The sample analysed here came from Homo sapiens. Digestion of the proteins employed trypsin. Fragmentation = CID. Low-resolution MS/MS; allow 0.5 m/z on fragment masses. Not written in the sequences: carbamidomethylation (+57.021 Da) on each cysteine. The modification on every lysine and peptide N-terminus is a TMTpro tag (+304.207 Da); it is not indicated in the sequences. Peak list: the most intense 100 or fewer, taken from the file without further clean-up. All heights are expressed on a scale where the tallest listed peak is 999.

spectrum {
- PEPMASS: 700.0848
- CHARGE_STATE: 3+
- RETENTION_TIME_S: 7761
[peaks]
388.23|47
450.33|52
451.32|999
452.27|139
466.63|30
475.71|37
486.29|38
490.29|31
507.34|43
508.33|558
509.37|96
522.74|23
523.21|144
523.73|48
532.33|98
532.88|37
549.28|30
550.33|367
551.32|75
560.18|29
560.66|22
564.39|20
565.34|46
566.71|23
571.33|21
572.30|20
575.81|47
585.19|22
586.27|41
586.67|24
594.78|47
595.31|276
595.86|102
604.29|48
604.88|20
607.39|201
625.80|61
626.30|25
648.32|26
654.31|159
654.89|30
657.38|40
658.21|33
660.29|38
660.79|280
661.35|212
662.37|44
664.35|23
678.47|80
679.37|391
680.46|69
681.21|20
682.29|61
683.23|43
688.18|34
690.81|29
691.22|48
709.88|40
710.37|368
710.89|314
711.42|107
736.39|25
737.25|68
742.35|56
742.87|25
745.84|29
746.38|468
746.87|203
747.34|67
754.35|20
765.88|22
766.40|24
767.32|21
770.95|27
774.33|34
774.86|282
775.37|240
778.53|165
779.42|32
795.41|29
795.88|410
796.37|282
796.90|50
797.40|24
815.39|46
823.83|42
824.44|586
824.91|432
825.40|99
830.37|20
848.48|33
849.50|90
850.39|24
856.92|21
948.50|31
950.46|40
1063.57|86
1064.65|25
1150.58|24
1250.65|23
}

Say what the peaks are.
451.32 (y1+ +K) | 550.33 (y2+ +V) | 679.37 (y3+ +E) | 778.53 (y4+ +V) | 948.50 (y6+ +GL) | 736.39 (b4+) | 849.50 (b5+ +L) | 950.46 (b6+ +T) | 1063.57 (b7+ +L) | 1150.58 (b8+ +S) | 660.79 (b10++ +GL) | 710.37 (b11++ +V) | 774.86 (b12++ +E) | 824.44 (b13++ +V) | 523.21 (b7-H2O++) | 595.31 (b9-H2O++) | 532.33 (b7++ or y2-H2O+) | 452.27 (y1+ iso1) | 551.32 (y2+ iso1) | 680.46 (y3+ iso1) | 779.42 (y4+ iso1) | 850.39 (b5+ iso1) | 1064.65 (b7+ iso1)

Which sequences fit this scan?
LCSALTLSGLVEVK
Confidence: 0.99
Not ruled out: -

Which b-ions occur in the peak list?
b4, b5, b6, b7, b8, b10, b11, b12 and b13.

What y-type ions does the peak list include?
y1, y2, y3, y4 and y6.